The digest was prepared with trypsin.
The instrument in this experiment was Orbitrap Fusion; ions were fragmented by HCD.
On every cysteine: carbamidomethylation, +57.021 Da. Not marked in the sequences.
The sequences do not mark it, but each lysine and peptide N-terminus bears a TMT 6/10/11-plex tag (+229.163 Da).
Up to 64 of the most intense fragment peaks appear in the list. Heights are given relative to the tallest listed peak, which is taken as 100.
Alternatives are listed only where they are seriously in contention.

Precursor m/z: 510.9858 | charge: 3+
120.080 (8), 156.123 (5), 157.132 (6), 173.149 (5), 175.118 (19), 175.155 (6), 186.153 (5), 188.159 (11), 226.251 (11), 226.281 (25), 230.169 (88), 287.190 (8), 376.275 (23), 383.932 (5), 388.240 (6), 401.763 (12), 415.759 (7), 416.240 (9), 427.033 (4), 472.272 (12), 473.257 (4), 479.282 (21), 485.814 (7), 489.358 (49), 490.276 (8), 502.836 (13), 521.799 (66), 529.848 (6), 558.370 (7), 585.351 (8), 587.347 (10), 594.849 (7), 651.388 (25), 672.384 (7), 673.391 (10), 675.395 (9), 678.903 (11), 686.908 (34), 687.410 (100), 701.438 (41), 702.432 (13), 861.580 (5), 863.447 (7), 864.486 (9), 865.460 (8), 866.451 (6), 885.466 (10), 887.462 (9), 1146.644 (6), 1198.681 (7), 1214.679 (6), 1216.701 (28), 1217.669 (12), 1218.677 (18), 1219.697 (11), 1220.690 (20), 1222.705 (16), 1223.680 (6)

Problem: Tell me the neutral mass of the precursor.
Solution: Result 1529.936 Da; calc: (m/z − 1.00728) × 3.

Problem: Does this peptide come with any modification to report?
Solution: The answer is no.

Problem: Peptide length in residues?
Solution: A total of 8 residues.

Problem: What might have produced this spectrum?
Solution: GEGKPDLK [0.99]

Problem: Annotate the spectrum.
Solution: 376.275 [y1+]; 489.358 [y2+]; 701.438 [y4+]; 529.848 [y5++]; 287.190 [b1+]; 473.257 [b3+]; 415.759 [b4++]; 521.799 [b6++]; 388.240 [a2+]; 230.169 [whole tag]

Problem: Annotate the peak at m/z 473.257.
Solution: The ion observed at m/z 473.257 is b3+. It represents the first 3 residues (GEG), charge 1+.

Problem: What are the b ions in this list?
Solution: b1, b3, b4 and b6.